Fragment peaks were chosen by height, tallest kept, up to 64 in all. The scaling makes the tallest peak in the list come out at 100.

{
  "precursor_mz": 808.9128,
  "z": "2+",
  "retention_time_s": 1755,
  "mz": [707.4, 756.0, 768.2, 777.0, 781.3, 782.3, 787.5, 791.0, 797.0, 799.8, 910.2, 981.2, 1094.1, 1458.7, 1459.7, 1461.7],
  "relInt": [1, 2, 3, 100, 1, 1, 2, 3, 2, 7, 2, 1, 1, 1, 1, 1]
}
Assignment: [+229.1629]-YGGC[+57.0215]NEALM[+15.9949]K[+229.1629], 85%
Modified residues: a TMT 6/10/11-plex tag on the N-terminus, carbamidomethylation on C4, oxidation on M9 and a TMT 6/10/11-plex tag on K10 | Elemental formula: C63[13C]8H115N15[15N]2O21S2 | Theoretical neutral mass: 1615.8104 Da | Error: +0.4 ppm | Backbone bonds with an ion: 1 of 9 | Source protein: Dipeptidyl peptidase 1 (CTSC, P53634) | Taxon: Homo sapiens | Neutral mass: 1615.811 Da | Specificity: one end was not made by the enzyme | Order not fixed by the main ion series: Y1-E6, A7-K10
Annotated peaks:
- 910.2: b6
- 799.8: precursor-H2O²⁺

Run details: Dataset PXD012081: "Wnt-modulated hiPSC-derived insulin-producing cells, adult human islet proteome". Source species: Homo sapiens. Digestion was done with trypsin. Fragmentation: CID; instrument: Orbitrap Fusion. Low-resolution MS/MS; allow 0.5 m/z on fragment masses.